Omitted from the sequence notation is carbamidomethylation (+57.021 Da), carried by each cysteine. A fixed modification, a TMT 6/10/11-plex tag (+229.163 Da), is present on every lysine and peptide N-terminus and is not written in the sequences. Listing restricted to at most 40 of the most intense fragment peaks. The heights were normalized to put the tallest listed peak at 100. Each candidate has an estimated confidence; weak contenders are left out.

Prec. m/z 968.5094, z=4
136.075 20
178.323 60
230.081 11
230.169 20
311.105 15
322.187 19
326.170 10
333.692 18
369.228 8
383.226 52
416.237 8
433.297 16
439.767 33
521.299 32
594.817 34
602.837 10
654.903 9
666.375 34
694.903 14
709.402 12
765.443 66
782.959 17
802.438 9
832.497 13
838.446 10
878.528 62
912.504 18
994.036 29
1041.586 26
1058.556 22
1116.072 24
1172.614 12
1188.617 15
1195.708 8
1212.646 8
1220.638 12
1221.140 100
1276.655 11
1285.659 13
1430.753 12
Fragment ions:
433.30,y2 +GK
709.40,y4 +FE
838.45,y5 +E
1195.71,y6 +K
654.90,y7++ +L
782.96,y9++ +QQ
832.50,y10++ +V
912.50,y11++ +C
994.04,y12++ +Y
1058.56,y13++ +E
1116.07,y14++ +D
1172.61,y15++ +I
1221.14,y16++ +P
1285.66,y17++ +E
666.38,b4
333.69,b4++
765.44,b5 +V
383.23,b5++
878.53,b6 +I
439.77,b6++
1041.59,b7 +Y
521.30,b7++
1188.62,b8 +M(ox)
594.82,b8++
1430.75,b10 +IE
1276.66,y17-H2O++
311.11,int YM(ox)
326.17,int PID
136.08,imm(Y)
230.17,whole tag
Peptide matches: {"HGLEVIYM(ox)IEPIDEYCVQQLKEFEGK": "99%"}
PTMs: oxidation on M8 | Error: -2.8 ppm | Matched intensity: 83% | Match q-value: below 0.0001 | Protein match: Heat shock protein HSP 90-alpha (HSP90AA1, P07900) | Residues: 514-539 | Taxon: Homo sapiens | Observed mass: 3870.008 Da | Order taken from the database: H1-E4, F23-E24, G25-K26

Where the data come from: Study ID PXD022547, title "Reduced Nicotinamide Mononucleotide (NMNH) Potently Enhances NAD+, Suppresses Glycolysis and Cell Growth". The analysed material came from Homo sapiens. Peptides were produced with trypsin as the protease. These are HCD spectra acquired on Orbitrap Fusion Lumos.